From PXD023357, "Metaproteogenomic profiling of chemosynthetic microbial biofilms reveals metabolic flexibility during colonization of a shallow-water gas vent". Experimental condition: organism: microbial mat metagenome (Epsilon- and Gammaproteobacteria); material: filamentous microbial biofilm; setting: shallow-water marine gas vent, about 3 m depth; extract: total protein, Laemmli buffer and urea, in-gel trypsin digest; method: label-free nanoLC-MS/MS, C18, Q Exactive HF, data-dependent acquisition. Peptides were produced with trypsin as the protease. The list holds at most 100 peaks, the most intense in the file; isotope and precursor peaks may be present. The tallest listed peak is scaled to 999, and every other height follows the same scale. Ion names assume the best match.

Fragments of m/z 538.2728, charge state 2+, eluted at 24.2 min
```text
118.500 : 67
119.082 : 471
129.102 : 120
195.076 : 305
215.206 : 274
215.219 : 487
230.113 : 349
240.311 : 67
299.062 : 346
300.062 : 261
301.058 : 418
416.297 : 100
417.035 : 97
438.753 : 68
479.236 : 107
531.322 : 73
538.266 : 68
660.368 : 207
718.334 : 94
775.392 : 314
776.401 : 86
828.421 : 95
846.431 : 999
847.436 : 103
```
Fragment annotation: y3 = 416.297 | y4 = 531.322 | y5 = 660.368 | y6 = 775.392 | y7 = 846.431 | b2 = 230.113 | y1-H2O = 129.102 | y7-H2O = 828.421 | y8-NH3(2+) = 479.236 | y6 isotope = 776.401 | y7 isotope = 847.436
Candidate peptides:
1) TQADEDRIK [0.99]
PTMs: none | Monoisotopic mass: 1074.5306 Da | Error: +0.5 ppm | Intensity explained: 46% | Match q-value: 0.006 | Residues the ladder does not order: T1-Q2, R7-K9